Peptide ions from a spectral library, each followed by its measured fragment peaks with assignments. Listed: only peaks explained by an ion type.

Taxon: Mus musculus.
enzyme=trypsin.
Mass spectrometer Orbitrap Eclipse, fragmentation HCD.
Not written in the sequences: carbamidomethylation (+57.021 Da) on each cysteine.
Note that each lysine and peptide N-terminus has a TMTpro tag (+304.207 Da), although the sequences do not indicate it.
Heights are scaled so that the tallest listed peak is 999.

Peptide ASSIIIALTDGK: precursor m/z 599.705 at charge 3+
157.134 44 int. IA-CO
185.128 36 int. IA
199.180 16 int. II-CO
215.139 17 int. LT
227.175 19 int. II
305.215 48 tag ion
376.252 48 b(1)
451.320 63 y(1)
463.284 40 b(2)
508.342 313 y(2)
522.321 28 a(3)
532.305 111 b(3)-H2O
550.316 383 b(3)
605.359 17 y(3)-H2O
623.369 213 y(3)
635.406 125 a(4)
645.390 123 b(4)-H2O
663.400 999 b(4)
706.407 30 y(4)-H2O
724.417 227 y(4)
748.490 36 a(5)
776.485 828 b(5)
837.501 51 y(5)
889.569 85 b(6)
890.527 19 y(6)-H2O
908.538 34 y(6)
960.605 54 b(7)
Estimated probability: 99%

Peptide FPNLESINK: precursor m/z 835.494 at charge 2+
120.081 71 imm. F
305.215 554 tag ion
424.288 348 a(1)
451.320 477 y(1)
452.283 999 b(1)
565.363 270 y(2)
663.379 178 b(3)
678.446 110 y(3)
748.465 70 a(4)
765.480 289 y(4)
776.460 102 b(4)
894.520 141 y(5)
905.506 205 b(5)
992.537 182 b(6)
1201.678 107 y(8)-NH3
1218.702 793 y(8)
1219.658 77 b(8)
Estimated probability: 99%

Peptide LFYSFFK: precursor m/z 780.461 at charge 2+
120.081 124 imm. F
305.215 701 tag ion
390.305 618 a(1)
418.300 999 b(1)
451.321 704 y(1)
537.373 105 a(2)
565.369 622 b(2)
598.391 367 y(2)
700.439 164 a(3)
728.433 353 b(3)
745.460 227 y(3)
771.456 65 p-H2O^2
787.469 81 a(4)
797.454 132 b(4)-H2O
815.466 341 b(4)
832.492 401 y(4)
934.540 172 a(5)
944.523 182 b(5)-H2O
962.534 158 b(5)
995.557 148 y(5)
1081.610 100 a(6)
1109.603 118 b(6)
1142.625 235 y(6)
Estimated probability: 99%